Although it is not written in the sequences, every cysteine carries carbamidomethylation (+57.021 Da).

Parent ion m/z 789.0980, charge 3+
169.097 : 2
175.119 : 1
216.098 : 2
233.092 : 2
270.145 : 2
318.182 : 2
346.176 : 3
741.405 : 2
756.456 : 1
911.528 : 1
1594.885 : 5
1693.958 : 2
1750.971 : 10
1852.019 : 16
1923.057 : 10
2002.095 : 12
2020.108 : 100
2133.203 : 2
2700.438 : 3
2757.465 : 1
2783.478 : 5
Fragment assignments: 2020.108 is y19, 1852.019 is y17, 2002.095 is y19-H2O, 1923.057 is y18, 1750.971 is y16, 1594.885 is y14, 346.176 is b3, 318.182 is a3, 1693.958 is y15, 741.405 is y13++, 2133.203 is y20, 270.145 is PAT internal, 233.092 is b2, 169.097 is PA internal, 175.119 is y1, 911.528 is y9
Best hit: [Formyl]-GFLPATGVLNHYRPVAVSPSVR
Conf.: 40%
Alternatives: anything else [60%]
Measured neutral mass: 2364.272 Da

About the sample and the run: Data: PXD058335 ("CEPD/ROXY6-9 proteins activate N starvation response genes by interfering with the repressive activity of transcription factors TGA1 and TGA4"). Derived from Arabidopsis thaliana. Recorded for this sample: strain: Col-0; material: root; treatment: biotin 150 µM, 1 h; extract: streptavidin pull-down of biotinylated proteins. Proteolysis: trypsin. The instrument used was Q Exactive HF. The peak lists were processed by MaxQuant, which moves fragments of known charge to their 1+ m/z.